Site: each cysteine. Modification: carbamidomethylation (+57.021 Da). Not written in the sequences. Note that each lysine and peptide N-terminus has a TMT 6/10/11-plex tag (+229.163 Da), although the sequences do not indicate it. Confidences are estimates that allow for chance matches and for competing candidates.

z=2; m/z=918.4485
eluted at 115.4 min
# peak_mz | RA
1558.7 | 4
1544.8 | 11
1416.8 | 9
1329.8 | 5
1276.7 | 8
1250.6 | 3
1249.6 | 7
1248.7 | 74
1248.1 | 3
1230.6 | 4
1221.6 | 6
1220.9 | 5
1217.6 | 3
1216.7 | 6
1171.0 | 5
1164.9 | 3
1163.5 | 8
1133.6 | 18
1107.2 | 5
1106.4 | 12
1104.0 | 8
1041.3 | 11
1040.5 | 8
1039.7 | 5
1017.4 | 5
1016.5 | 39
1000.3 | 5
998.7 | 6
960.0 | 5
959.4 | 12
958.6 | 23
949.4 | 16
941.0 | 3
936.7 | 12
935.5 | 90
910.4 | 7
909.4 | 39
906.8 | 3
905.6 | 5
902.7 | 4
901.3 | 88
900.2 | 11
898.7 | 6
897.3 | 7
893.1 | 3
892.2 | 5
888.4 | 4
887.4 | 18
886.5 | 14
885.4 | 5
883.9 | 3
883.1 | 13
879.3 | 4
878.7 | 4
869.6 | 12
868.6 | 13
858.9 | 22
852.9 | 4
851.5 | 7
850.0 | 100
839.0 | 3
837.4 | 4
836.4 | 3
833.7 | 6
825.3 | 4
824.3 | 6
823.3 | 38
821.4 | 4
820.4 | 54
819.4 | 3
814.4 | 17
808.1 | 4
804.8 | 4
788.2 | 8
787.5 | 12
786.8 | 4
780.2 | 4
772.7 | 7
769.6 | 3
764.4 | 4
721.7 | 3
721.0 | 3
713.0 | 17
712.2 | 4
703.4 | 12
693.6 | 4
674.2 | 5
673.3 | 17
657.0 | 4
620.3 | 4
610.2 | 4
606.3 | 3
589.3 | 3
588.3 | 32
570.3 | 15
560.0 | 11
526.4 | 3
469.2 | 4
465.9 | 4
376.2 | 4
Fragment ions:
588.3	y6
703.4	y7 +D
901.3	y9 +PT
1016.5	y10 +D
1163.5	y11 +F
1276.7	y12 +I
673.3	b4
820.4	b5 +F
935.5	b6 +D
1133.6	b8 +PT
1248.7	b9 +D
1416.8	b11 +PA
1544.8	b12 +Q
570.3	y6-H2O
1230.6	b9-H2O
909.4	p-H2O^2+
589.3	y6 M+1
674.2	b4 M+1
821.4	b5 M+1
1017.4	y10 M+1
1249.6	b9 M+1
Peptide: SNEIFDPTDPAQTAT
Estimated confidence: 99%
Next best: none close
Modified residues: only the fixed ones | Error: +2.0 ppm | Backbone bonds with an ion: 8 of 14 | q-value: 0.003 | Species: Paratrimastix pyriformis | Specificity: one end was not made by the enzyme

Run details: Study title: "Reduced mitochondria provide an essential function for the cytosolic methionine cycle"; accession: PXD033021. Material from Paratrimastix pyriformis was analysed. Recorded for this sample: material: cells; tmt channels: differential centrifugation subcellular fractions (LOPIT). Enzyme: trypsin. Mass spectrometer Orbitrap Fusion, fragmentation CID. Low-resolution MS/MS; allow 0.5 m/z on fragment masses.